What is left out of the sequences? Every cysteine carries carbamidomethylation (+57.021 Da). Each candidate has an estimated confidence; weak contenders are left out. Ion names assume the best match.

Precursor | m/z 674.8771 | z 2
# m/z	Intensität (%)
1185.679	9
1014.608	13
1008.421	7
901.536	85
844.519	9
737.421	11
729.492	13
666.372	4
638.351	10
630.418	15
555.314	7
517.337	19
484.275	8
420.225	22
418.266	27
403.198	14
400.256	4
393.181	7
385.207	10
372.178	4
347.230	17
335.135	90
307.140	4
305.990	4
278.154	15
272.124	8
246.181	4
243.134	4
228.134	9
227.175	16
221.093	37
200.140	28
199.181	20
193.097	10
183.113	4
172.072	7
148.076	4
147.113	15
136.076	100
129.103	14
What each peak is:
147.113: y1 +K
246.181: y2 +V
347.230: y3 +T
418.266: y4 +A
517.337: y5 +V
630.418: y6 +I
729.492: y7 +V
844.519: y8 +D
901.536: y9 +G
1014.608: y10 +I
1185.679: y12 +GN
221.093: b2 +YG
335.135: b3 +N
129.103: y1-H2O
400.256: y4-H2O
193.097: a2
307.140: a3
666.372: precursor-NH3²⁺
172.072: int GN
200.140: int NI-CO
228.134: int NI
272.124: int GDV
385.207: int IGDV
136.076: imm(Y)
Best hit: YGNIGDVIVATVK
Chance of being right: 99%
Precursor error: -0.1 ppm
Cleavages seen: 12 of 12
Protein match: Large ribosomal subunit protein uL14 (rplN, Q18CG7)
Protein positions: 32-44
Species: Clostridioides difficile
Observed mass: 1347.740 Da
Order not fixed by the main ion series: none

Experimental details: Organism: Clostridioides difficile 630. Conditions of this sample: strain: 630; material: spores; extract: total spore proteins, urea 8 M. Proteins were digested with trypsin. The fragmentation method was HCD, and the measurements were made on Q Exactive HF.